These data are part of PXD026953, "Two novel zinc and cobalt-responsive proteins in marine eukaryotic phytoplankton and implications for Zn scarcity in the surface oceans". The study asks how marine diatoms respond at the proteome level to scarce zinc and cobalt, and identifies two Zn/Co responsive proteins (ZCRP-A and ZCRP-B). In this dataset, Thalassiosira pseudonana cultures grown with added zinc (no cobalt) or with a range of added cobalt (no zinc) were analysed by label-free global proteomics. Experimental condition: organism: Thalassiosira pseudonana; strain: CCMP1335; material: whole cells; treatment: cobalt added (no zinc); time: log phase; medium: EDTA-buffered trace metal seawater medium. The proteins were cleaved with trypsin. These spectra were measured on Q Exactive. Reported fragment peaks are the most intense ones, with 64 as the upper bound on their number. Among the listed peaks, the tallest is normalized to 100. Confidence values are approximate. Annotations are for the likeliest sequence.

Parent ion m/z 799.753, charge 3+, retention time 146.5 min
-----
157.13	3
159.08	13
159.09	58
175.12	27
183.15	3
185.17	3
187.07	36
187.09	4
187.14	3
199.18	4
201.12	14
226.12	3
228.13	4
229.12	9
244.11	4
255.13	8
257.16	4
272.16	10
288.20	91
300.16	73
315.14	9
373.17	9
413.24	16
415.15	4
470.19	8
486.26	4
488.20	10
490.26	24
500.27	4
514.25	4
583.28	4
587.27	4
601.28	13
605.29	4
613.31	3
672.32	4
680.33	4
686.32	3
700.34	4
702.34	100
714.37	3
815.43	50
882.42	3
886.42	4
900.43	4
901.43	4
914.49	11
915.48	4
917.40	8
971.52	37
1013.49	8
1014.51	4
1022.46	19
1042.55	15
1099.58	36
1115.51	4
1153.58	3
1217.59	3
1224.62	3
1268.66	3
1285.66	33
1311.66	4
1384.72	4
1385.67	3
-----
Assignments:
175.12 → y1 +R
288.20 → y2 +I
490.26 → y4 +SD
605.29 → y5 +D
702.34 → y6 +P
815.43 → y7 +L
914.49 → y8 +V
971.52 → y9 +G
486.26 → y9 2+
1042.55 → y10 +A
1099.58 → y11 +G
1285.66 → y12 +W
1384.72 → y13 +V
187.07 → b2 +DA
300.16 → b3 +L
413.24 → b4 +L
672.32 → b7 +SGD
900.43 → b9 +ID
882.42 → b9-H2O
159.08 → a2
272.16 → a3
201.12 → internal LS
228.13 → internal AGV
229.12 → internal DI
244.11 → internal WG
315.14 → internal WGA
373.17 → internal LSGD
415.15 → internal PDSD
159.09 → Imm-W
ID: DALLSGDIDLVWGAGVLPDSDIR (firm)
Mods: none | Calculated mass: 2396.2224 Da | Matched intensity: 80% | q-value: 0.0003 | Precursor neutral mass: 2396.237 Da | Order not shown by the fragments: D1-A2, S5-D7, I8-D9, S20-D21